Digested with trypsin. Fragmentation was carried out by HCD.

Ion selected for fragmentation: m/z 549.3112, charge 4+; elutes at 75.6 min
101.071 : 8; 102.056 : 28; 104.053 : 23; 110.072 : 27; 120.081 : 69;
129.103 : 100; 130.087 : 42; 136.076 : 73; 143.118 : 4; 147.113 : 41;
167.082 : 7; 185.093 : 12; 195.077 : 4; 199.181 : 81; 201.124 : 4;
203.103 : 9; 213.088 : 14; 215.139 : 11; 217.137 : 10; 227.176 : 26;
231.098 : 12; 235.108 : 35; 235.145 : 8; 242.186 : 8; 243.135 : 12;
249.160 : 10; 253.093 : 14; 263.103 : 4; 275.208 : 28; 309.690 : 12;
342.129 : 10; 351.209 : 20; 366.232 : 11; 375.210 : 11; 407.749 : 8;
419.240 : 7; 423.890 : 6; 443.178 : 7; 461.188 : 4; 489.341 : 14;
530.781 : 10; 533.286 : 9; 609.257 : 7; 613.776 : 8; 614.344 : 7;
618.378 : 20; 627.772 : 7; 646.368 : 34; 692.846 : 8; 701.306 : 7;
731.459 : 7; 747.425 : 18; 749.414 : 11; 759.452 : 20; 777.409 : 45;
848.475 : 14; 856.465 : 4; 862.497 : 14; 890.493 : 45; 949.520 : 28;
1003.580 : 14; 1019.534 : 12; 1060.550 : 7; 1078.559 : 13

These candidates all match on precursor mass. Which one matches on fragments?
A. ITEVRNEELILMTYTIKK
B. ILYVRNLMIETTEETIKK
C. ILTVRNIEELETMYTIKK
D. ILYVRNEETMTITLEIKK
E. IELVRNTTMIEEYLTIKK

Candidate B. Counting the matched b and y ions gives 4 for A, 11 for B, 5 for C, 6 for D and 4 for E.

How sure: 0.98
Fragment assignments: y1+ (147.113), y2+ (275.208), y4+ (489.341), y5+ (618.378), y6+ (747.425), y7+ (848.475), y8+ (949.520), y9+ (1078.559), b2+ (227.176), b6+ (759.452), b8+ (1003.580), y1-H2O+ (129.103), y1-NH3+ (130.087), y9-H2O+ (1060.550), y9-H2O++ (530.781), b10-H2O++ (614.344), a2+ (199.181), a6+ (731.459), internal TT-H2O (185.093), internal TT (203.103), internal ET-H2O (213.088), internal TI (215.139), internal ET (231.098), internal IK (242.186), internal IE (243.135), internal YVR (419.240), internal ETTE (461.188), internal YVRN (533.286), Imm-E (102.056), Imm-M (104.053), Imm-Y (136.076)